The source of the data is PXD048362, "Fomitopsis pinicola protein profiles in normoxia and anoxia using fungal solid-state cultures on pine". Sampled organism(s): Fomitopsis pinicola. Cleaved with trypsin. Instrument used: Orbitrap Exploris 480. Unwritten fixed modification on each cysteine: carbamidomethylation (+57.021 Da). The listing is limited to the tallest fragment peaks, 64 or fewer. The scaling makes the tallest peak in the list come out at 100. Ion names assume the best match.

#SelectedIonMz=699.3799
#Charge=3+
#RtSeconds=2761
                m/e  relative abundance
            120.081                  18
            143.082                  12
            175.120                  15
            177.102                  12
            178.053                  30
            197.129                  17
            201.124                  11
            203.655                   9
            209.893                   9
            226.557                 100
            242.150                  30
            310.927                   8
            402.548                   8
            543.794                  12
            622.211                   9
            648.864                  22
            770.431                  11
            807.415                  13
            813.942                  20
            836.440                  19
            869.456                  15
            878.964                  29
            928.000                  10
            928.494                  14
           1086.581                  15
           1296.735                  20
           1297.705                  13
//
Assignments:
m/z 175.120: y1 +R
m/z 836.440: y7
m/z 1086.581: y9 +HI
m/z 543.794: y9^2+
m/z 1296.735: y11 +PL
m/z 648.864: y11^2+
m/z 770.431: y14^2+ +ATA
m/z 813.942: y15^2+ +S
m/z 928.000: y17^2+ +VE
m/z 143.082: b2 +AA
m/z 242.150: b3 +V
m/z 869.456: y16-18^2+
m/z 197.129: int PV
m/z 928.494: y17^2+ 13C
Best candidate: AAVVESATAPLHIVDNHPVR [0.90]
Formula: C92H150N28O28
Calculated mass: 2095.1174 Da
Mass error: +0.2 ppm
Bonds covered: 8 of 19
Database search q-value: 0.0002
Protein match: alcohol dehydrogenase (FOMPIDRAFT_1023704, S8FQI9)
Residues whose order the peaks leave open: V4-E5, A7-A9, P10-L11, H12-I13, V14-V19